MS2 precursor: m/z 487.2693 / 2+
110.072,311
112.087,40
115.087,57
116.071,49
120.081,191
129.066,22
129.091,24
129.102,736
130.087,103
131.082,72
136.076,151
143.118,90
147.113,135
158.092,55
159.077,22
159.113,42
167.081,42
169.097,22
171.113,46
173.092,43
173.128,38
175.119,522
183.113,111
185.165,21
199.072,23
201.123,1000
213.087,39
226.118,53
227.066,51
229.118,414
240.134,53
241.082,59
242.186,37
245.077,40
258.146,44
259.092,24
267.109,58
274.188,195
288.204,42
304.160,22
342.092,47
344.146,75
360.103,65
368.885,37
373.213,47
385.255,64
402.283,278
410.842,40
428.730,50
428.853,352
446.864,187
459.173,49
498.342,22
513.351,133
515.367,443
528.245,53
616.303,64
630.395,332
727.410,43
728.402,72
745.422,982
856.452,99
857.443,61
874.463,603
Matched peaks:
m/z 175.119: y1 +R
m/z 274.188: y2 +V
m/z 402.283: y3 +K
m/z 515.367: y4 +L
m/z 630.395: y5 +D
m/z 745.422: y6 +D
m/z 373.213: y6^2+
m/z 874.463: y7 +E
m/z 229.118: b2 +VE
m/z 344.146: b3 +D
m/z 459.173: b4 +D
m/z 158.092: y1-17
m/z 385.255: y3-17
m/z 498.342: y4-17
m/z 727.410: y6-18
m/z 856.452: y7-18
m/z 857.443: y7-17
m/z 428.730: y7-18^2+
m/z 201.123: a2
m/z 227.066: internal ED-18
m/z 242.186: internal LK
m/z 245.077: internal ED
m/z 342.092: internal EDD-18
m/z 360.103: internal EDD
m/z 112.087: imm(R-17)
Proposed peptides:
#1 VEDDLKVR (prob. 0.99)
Elemental formula: C41H72N12O15 | Share of listed intensity explained: 60% | Bonds covered: 7 of 7 | Measured neutral mass: 972.524 Da | Order not shown by the fragments: none

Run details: Digestion of the proteins employed trypsin. Spectrometer: Q Exactive.